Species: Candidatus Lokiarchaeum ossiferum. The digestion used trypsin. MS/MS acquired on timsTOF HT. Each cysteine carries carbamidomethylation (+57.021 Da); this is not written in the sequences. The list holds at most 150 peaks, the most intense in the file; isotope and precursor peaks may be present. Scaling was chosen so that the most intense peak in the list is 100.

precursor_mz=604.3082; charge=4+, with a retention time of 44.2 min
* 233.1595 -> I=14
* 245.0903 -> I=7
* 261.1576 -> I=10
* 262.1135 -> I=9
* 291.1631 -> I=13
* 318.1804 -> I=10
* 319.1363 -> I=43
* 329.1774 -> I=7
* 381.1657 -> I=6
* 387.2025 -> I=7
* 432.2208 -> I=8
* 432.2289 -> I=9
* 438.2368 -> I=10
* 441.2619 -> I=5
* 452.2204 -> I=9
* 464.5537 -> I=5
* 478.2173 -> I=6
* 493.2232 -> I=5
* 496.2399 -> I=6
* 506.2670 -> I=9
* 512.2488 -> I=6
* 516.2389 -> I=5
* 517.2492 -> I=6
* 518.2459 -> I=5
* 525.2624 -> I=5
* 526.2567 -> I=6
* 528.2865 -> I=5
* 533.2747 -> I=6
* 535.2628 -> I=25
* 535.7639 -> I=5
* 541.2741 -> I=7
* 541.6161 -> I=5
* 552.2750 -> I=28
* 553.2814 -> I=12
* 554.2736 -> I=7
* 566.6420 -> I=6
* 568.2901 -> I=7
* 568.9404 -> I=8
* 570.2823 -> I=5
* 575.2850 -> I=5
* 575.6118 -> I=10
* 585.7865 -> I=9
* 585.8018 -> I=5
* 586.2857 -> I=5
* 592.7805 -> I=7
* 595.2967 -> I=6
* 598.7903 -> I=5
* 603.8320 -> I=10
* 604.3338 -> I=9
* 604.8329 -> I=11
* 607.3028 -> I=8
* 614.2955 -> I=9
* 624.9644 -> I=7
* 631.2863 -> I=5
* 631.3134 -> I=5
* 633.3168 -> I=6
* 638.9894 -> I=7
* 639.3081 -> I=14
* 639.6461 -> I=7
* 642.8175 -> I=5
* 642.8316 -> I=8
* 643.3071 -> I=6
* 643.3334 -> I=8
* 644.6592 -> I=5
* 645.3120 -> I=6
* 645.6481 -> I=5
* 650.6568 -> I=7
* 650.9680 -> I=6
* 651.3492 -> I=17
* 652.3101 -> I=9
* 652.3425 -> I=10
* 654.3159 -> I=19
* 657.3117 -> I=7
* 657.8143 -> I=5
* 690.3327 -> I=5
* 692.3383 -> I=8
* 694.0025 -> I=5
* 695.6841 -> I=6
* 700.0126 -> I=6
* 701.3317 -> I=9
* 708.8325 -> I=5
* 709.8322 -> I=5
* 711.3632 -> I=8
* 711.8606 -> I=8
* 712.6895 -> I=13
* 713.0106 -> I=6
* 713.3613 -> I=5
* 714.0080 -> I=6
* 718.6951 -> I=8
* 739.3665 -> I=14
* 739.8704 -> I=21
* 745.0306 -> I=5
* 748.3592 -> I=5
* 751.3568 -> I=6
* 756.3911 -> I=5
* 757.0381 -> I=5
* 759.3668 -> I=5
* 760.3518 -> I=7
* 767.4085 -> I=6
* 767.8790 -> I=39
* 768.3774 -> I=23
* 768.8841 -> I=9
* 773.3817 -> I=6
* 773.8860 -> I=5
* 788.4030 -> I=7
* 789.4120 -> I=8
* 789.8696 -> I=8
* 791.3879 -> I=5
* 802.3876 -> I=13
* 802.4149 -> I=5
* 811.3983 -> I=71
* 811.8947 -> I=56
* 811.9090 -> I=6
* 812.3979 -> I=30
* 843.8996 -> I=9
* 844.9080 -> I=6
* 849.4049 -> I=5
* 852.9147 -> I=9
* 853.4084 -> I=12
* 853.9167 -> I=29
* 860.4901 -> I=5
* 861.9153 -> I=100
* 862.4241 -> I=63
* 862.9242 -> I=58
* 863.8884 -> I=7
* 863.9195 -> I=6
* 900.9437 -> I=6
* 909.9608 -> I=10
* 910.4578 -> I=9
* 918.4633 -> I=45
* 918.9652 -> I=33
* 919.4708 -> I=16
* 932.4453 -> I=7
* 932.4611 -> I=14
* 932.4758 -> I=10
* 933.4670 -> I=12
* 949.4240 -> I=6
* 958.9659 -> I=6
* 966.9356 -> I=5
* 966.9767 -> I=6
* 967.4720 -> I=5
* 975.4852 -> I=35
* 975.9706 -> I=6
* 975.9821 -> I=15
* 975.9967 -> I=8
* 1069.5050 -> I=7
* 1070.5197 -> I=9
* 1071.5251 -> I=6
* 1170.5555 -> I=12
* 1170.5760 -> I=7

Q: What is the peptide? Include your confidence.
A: FLGFNLTSGGHLTHGSHVNFSGK [confident]

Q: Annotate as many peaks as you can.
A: [(861.9153, "y17++"), (811.3983, "y16++"), (862.4241, "y17++ 13C"), (862.9242, "y17++ 13C2"), (811.8947, "y16++ 13C"), (918.4633, "y18++"), (767.8790, "y15++"), (975.4852, "y19++"), (918.9652, "y18++ 13C"), (812.3979, "y16++ 13C2"), (552.2750, "y5+"), (535.2628, "y10++"), (768.3774, "y15++ 13C"), (739.8704, "y14++ 13C"), (651.3492, "y6+"), (919.4708, "y18++ 13C2"), (975.9821, "y19++ 13C"), (739.3665, "y14++"), (932.4611, "y9+"), (802.3876, "y16-H2O++"), (291.1631, "y3+"), (933.4670, "y9+ 13C"), (1170.5555, "y11+"), (553.2814, "y5+ 13C"), (853.4084, "y17-NH3++"), (261.1576, "b2+"), (909.9608, "y18-NH3++"), (318.1804, "b3+"), (438.2368, "y4+"), (852.9147, "y17-H2O++"), (768.8841, "y15++ 13C2"), (910.4578, "y18-NH3++ 13C"), (585.7865, "y11++"), (432.2208, "internal-LGFN"), (718.6951, "y21+++"), (650.6568, "y19+++"), (541.2741, "y16+++"), (1069.5050, "y10+"), (788.4030, "y7+"), (966.9767, "y19-NH3++"), (526.2567, "y10-H2O++"), (512.2488, "y15+++"), (633.3168, "y12-H2O++"), (967.4720, "y19-NH3++ 13C"), (756.3911, "y22+++"), (535.7639, "y10++ 13C"), (586.2857, "y11++ 13C"), (759.3668, "y15-NH3++")]